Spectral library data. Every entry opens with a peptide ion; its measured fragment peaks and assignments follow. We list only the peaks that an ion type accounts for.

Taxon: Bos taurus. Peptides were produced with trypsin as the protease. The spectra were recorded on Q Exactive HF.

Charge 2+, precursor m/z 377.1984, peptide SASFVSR
60.045	16	a1+
72.081	16	Imm-V
120.081	7	Imm-F
131.081	100	a2+
159.076	57	b2+
175.119	14	y1+
207.113	19	int SF-CO
217.097	3	int SF-H2O
228.098	4	b3-H2O+
235.107	10	int SF
245.125	6	y2-NH3+
246.108	7	b3+
254.647	3	y4++
262.151	14	y2+
289.157	5	y5-H2O++
324.676	3	y6-H2O++
344.190	3	y3-NH3+
361.219	40	y3+
368.192	4	precursor-H2O++
508.288	25	y4+
577.306	3	y5-H2O+
595.319	67	y5+
666.357	3	y6+
P(correct): 99%

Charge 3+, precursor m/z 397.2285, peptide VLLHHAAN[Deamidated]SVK
84.081	32	Imm-K-NH3
86.097	100	Imm-L/I
110.071	33	Imm-H
129.102	40	y1-H2O+
130.086	26	y1-NH3+
143.081	83	int AA
147.113	39	y1+
185.165	87	a2+
213.160	30	b2+
223.154	7	b4-H2O++
251.151	35	int LH
333.215	12	y3+
432.719	38	y8++
489.258	10	y9++
519.276	11	y5+
545.804	14	y10++
590.309	16	y6+
727.368	32	y7+
P(correct): 98%